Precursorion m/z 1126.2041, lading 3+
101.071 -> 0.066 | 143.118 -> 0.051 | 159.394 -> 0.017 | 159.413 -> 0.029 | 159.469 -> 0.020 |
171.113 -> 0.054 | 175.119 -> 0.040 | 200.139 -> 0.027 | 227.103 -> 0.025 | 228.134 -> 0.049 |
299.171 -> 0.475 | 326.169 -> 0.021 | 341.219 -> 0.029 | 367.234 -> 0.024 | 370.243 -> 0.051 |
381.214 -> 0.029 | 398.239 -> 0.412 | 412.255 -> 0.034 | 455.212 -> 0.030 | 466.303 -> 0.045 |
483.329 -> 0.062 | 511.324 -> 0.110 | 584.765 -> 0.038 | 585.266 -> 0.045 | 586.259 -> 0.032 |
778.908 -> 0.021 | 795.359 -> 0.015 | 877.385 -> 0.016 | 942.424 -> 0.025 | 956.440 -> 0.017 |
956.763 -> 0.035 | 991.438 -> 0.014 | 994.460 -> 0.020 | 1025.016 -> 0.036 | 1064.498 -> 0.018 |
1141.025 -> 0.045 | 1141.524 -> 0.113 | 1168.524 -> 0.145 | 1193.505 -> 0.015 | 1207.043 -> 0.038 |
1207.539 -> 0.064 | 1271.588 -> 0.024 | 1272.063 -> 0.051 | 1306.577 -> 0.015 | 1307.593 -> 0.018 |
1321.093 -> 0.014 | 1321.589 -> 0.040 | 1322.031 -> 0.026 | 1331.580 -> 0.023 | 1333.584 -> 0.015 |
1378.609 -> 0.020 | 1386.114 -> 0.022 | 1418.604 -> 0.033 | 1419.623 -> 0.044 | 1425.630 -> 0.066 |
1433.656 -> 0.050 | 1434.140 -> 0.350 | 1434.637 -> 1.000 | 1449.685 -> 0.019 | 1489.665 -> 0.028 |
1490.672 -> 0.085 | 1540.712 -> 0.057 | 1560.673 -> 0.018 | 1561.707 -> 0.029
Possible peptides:
1. GIQVLPEVEMPGHNMALAASYPEFC[Propionamide]CNTKR (35%)
2. another sequence or form (65%)
Explained peaks:
101.071 -> 0.066 = Imm-Q | 143.118 -> 0.051 = a2 | 159.394 -> 0.017 = ? | 159.413 -> 0.029 = ? | 159.469 -> 0.020 = ? |
171.113 -> 0.054 = b2 | 175.119 -> 0.040 = y1 | 200.139 -> 0.027 = ? | 227.103 -> 0.025 = ? | 228.134 -> 0.049 = ? |
299.171 -> 0.475 = b3 | 326.169 -> 0.021 = internal-PEV | 341.219 -> 0.029 = internal-IQV | 367.234 -> 0.024 = ? | 370.243 -> 0.051 = a4 |
381.214 -> 0.029 = b4-NH3 | 398.239 -> 0.412 = b4 | 412.255 -> 0.034 = ? | 455.212 -> 0.030 = internal-PEVE | 466.303 -> 0.045 = ? |
483.329 -> 0.062 = a5 | 511.324 -> 0.110 = b5 | 584.765 -> 0.038 = y9(2+) | 585.266 -> 0.045 = y9(2+) iso1 | 586.259 -> 0.032 = ? |
778.908 -> 0.021 = ? | 795.359 -> 0.015 = y6 | 877.385 -> 0.016 = ? | 942.424 -> 0.025 = y7 | 956.440 -> 0.017 = ? |
956.763 -> 0.035 = ? | 991.438 -> 0.014 = ? | 994.460 -> 0.020 = ? | 1025.016 -> 0.036 = ? | 1064.498 -> 0.018 = ? |
1141.025 -> 0.045 = y20(2+) | 1141.524 -> 0.113 = y20(2+) iso1 | 1168.524 -> 0.145 = y9 | 1193.505 -> 0.015 = ? | 1207.043 -> 0.038 = ? |
1207.539 -> 0.064 = ? | 1271.588 -> 0.024 = ? | 1272.063 -> 0.051 = ? | 1306.577 -> 0.015 = ? | 1307.593 -> 0.018 = ? |
1321.093 -> 0.014 = ? | 1321.589 -> 0.040 = ? | 1322.031 -> 0.026 = ? | 1331.580 -> 0.023 = y10 | 1333.584 -> 0.015 = ? |
1378.609 -> 0.020 = ? | 1386.114 -> 0.022 = ? | 1418.604 -> 0.033 = y11 | 1419.623 -> 0.044 = ? | 1425.630 -> 0.066 = ? |
1433.656 -> 0.050 = y25(2+) | 1434.140 -> 0.350 = ? | 1434.637 -> 1.000 = ? | 1449.685 -> 0.019 = ? | 1489.665 -> 0.028 = y12 |
1490.672 -> 0.085 = ? | 1540.712 -> 0.057 = ? | 1560.673 -> 0.018 = ? | 1561.707 -> 0.029 = ?

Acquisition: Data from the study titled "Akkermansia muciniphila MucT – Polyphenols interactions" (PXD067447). The material is from Akkermansia muciniphila ATCC BAA-835. Sample conditions: strain: MucT (ATCC BAA-835); material: cells; medium: basal medium; treatment: vehicle control; time: 12 h. For digestion, trypsin was used. Acquisition: HCD on Orbitrap Exploris 480.